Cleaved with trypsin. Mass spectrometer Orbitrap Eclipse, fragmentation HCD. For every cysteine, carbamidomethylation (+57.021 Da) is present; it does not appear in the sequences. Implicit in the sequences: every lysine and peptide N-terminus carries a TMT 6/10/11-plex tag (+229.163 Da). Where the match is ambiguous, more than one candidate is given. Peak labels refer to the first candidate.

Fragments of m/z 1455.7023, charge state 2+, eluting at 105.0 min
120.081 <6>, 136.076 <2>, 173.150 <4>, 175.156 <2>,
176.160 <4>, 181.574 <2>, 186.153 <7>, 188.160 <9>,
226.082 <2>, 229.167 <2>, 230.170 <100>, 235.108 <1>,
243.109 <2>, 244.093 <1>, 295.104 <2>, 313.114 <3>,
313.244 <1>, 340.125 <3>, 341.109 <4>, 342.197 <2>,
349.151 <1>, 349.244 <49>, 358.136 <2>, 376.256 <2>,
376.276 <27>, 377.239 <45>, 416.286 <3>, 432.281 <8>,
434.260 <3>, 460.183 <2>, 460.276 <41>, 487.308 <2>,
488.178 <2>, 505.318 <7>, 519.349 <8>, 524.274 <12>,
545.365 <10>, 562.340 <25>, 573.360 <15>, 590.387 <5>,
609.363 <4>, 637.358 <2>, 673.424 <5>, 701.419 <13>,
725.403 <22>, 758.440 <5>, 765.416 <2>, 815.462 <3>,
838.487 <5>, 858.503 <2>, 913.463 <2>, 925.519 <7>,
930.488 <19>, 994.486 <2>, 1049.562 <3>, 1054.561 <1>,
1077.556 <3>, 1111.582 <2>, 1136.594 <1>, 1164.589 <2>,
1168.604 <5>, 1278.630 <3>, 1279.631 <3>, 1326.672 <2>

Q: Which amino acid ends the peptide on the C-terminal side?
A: The residue is lysine (K).

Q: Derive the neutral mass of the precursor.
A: Result 2909.390 Da; calc: (m/z − 1.00728) × 2.

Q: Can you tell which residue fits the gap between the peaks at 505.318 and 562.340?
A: Peak-to-peak difference 57.022; matches glycine (G), residue mass 57.021.

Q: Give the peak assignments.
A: 376.276 y1 +K; 505.318 y2 +E; 562.340 y3 +G; 725.403 y4 +Y; 838.487 y5 +I; 925.519 y6 +S; 1054.561 y7 +E; 1111.582 y8 +G; 1168.604 y9 +G; 1326.672 y11 +GT; 377.239 b1 +F; 524.274 b2 +M(ox); 637.358 b3 +I; 765.416 b4 +Q; 994.486 b7 +GGD; 487.308 y2-H2O; 460.276 b2-CH4SO; 573.360 b3-CH4SO; 701.419 b4-CH4SO; 758.440 b5-CH4SO; 815.462 b6-CH4SO; 930.488 b7-CH4SO; 1077.556 b8-CH4SO; 1164.589 b9-CH4SO; 1278.630 b10-CH4SO; 349.244 a1; 609.363 a3; 226.082 int. GGE-H2O; 235.108 int. FS; 243.109 int. NQ; 244.093 int. GGE; 349.151 int. FSN; 358.136 int. QGGD; 120.081 F immonium; 136.076 Y immonium; 230.170 whole tag; 1279.631 b10-CH4SO isotope

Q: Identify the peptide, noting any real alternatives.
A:
- FM(ox)IQGGDFSNQNGTGGESIYGEK (99%)

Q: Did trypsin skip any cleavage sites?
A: None.

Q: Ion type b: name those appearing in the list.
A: b1, b2, b3, b4 and b7.